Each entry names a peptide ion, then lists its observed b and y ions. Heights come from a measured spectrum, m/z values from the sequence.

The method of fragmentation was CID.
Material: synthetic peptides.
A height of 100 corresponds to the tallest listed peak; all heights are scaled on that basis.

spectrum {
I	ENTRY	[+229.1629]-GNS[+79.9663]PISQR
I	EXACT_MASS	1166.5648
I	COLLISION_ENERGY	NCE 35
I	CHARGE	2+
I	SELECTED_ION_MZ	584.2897
ProductMz | I | ion
---: | ---: | ---:
175.119 | 3 | y1
287.192 | 3 | b1
303.178 | 5 | y2
384.176 | 1 | y6++
390.210 | 20 | y3
401.235 | 3 | b2
441.197 | 1 | y7++
503.294 | 3 | y4
568.233 | 15 | b3
600.346 | 100 | y5
767.345 | 2 | y6
778.370 | 15 | b5
993.460 | 3 | b7
}

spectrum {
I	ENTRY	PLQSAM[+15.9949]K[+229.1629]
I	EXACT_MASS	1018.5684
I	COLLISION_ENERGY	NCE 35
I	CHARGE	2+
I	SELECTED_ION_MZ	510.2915
ProductMz | I | ion
---: | ---: | ---:
211.144 | 13 | b2
339.203 | 75 | b3
341.194 | 5 | y4++
376.276 | 56 | y1
405.223 | 75 | y5++
426.235 | 20 | b4
461.765 | 39 | y6++
497.272 | 37 | b5
523.311 | 67 | y2
594.348 | 40 | y3
644.307 | 14 | b6
681.380 | 100 | y4
809.439 | 35 | y5
922.523 | 2 | y6
}

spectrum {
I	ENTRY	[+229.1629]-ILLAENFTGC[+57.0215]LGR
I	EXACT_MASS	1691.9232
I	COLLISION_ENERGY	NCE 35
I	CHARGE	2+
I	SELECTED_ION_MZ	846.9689
ProductMz | I | ion
---: | ---: | ---:
343.254 | 65 | b1
345.224 | 3 | y3
456.338 | 78 | b2
505.255 | 4 | y4
527.243 | 3 | y9++
562.277 | 18 | y5
562.761 | 6 | y10++
569.422 | 73 | b3
619.303 | 3 | y11++
640.460 | 47 | b4
663.324 | 16 | y6
769.502 | 48 | b5
810.393 | 38 | y7
883.545 | 27 | b6
924.436 | 59 | y8
1030.613 | 22 | b7
1053.478 | 52 | y9
1124.515 | 100 | y10
1131.661 | 13 | b8
1188.683 | 8 | b9
1237.599 | 75 | y11
1348.713 | 5 | b10
1350.683 | 91 | y12
1461.797 | 4 | b11
1518.819 | 10 | b12
}

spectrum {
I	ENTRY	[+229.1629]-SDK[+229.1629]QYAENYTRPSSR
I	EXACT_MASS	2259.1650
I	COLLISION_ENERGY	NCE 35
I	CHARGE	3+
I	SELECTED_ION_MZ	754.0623
ProductMz | I | ion
---: | ---: | ---:
317.202 | 5 | b1
395.247 | 5 | b3++
432.229 | 49 | b2
433.728 | 3 | y7++
446.236 | 34 | y4
459.276 | 13 | b4++
490.749 | 59 | y8++
540.808 | 23 | b5++
555.270 | 2 | y9++
576.327 | 18 | b6++
590.789 | 7 | y10++
602.337 | 2 | y5
640.848 | 30 | b7++
672.321 | 7 | y11++
697.869 | 31 | b8++
736.350 | 13 | y12++
779.401 | 15 | b9++
789.487 | 5 | b3
829.925 | 11 | b10++
866.448 | 3 | y7
907.976 | 30 | b11++
914.979 | 100 | y13++
917.546 | 7 | b4
956.502 | 3 | b12++
972.492 | 8 | y14++
980.491 | 5 | y8
1000.018 | 3 | b13++
1043.534 | 61 | b14++
1080.609 | 3 | b5
1151.646 | 3 | b6
1280.689 | 20 | b7
}

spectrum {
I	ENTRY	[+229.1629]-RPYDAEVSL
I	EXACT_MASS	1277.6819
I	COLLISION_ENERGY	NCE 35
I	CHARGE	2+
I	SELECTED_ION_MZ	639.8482
ProductMz | I | ion
---: | ---: | ---:
219.134 | 6 | y2
318.202 | 1 | y3
381.211 | 68 | b4++
386.271 | 6 | b1
416.729 | 8 | b5++
481.251 | 100 | b6++
518.282 | 2 | y5
530.785 | 79 | b7++
574.301 | 72 | b8++
646.387 | 2 | b3
761.414 | 15 | b4
832.451 | 3 | b5
893.425 | 3 | y8
961.494 | 24 | b6
1060.562 | 18 | b7
1147.594 | 2 | b8
}

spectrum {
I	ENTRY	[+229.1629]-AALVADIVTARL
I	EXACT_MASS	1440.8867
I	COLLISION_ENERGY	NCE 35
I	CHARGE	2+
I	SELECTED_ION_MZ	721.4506
ProductMz | I | ion
---: | ---: | ---:
301.207 | 14 | b1
372.244 | 18 | b2
460.288 | 4 | y4
485.328 | 29 | b3
535.832 | 2 | y10++
559.356 | 4 | y5
584.397 | 29 | b4
655.434 | 16 | b5
672.440 | 100 | y6
770.461 | 98 | b6
787.467 | 9 | y7
858.504 | 25 | y8
883.545 | 18 | b7
957.573 | 23 | y9
982.613 | 12 | b8
1070.657 | 14 | y10
1083.661 | 4 | b9
1141.694 | 18 | y11
}

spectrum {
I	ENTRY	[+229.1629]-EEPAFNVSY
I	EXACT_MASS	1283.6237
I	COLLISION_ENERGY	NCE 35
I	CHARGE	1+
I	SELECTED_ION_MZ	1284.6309
ProductMz | I | ion
---: | ---: | ---:
359.213 | 2 | b1
488.255 | 40 | b2
585.308 | 7 | b3
656.345 | 24 | b4
797.383 | 16 | y7
803.414 | 38 | b5
917.457 | 100 | b6
926.425 | 4 | y8
1016.525 | 98 | b7
1103.557 | 49 | b8
}

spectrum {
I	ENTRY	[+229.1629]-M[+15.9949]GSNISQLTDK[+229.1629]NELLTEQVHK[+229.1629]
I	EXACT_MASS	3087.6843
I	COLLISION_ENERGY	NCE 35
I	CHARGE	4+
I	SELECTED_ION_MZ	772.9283
ProductMz | I | ion
---: | ---: | ---:
257.171 | 18 | y2++
361.884 | 12 | y7+++
376.276 | 41 | y1
377.206 | 12 | b1
485.780 | 6 | y6++
513.335 | 100 | y2
599.693 | 41 | y11+++
612.403 | 29 | y3
635.302 | 12 | b4
663.385 | 6 | y9++
671.718 | 6 | y13+++
709.412 | 12 | y14+++
720.406 | 12 | y10++
740.462 | 76 | y4
748.386 | 24 | b5
752.098 | 88 | y15+++
825.450 | 24 | b11++
869.504 | 12 | y5
882.472 | 6 | b12++
885.829 | 6 | y19+++
899.035 | 12 | y11++
905.146 | 35 | b20+++
946.993 | 18 | b13++
956.549 | 18 | y12++
963.477 | 12 | b7
970.552 | 12 | y6
1003.535 | 47 | b14++
1007.073 | 18 | y13++
1060.077 | 24 | b15++
1063.615 | 6 | y14++
1110.601 | 12 | b16++
1175.122 | 12 | b17++
1239.151 | 24 | b18++
1288.686 | 35 | b19++
1292.635 | 12 | b10
}

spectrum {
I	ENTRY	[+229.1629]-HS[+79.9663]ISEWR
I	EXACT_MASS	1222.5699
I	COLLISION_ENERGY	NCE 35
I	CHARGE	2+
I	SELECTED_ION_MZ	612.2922
ProductMz | I | ion
---: | ---: | ---:
175.119 | 2 | y1
361.198 | 100 | y2
367.229 | 10 | b1
490.241 | 7 | y3
525.236 | 5 | b6++
534.227 | 10 | b2
577.273 | 23 | y4
647.312 | 3 | b3
690.357 | 33 | y5
734.344 | 2 | b4
857.355 | 5 | y6
863.386 | 27 | b5
1049.465 | 5 | b6
}

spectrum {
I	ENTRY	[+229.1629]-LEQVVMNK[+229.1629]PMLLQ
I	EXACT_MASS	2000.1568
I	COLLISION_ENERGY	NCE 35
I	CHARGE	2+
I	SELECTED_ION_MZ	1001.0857
ProductMz | I | ion
---: | ---: | ---:
343.254 | 5 | b1
472.297 | 13 | b2
600.355 | 16 | b3
601.338 | 6 | y5
602.343 | 1 | y8++
699.424 | 24 | b4
700.920 | 47 | b8++
749.447 | 3 | b9++
798.492 | 21 | b5
814.967 | 42 | b10++
829.962 | 1 | y12++
871.509 | 80 | b11++
928.051 | 100 | b12++
929.533 | 17 | b6
958.596 | 13 | y6
1043.576 | 10 | b7
1072.639 | 9 | y7
1203.679 | 15 | y8
1302.748 | 14 | y9
1400.834 | 20 | b8
1401.816 | 12 | y10
1529.875 | 5 | y11
1658.917 | 3 | y12
}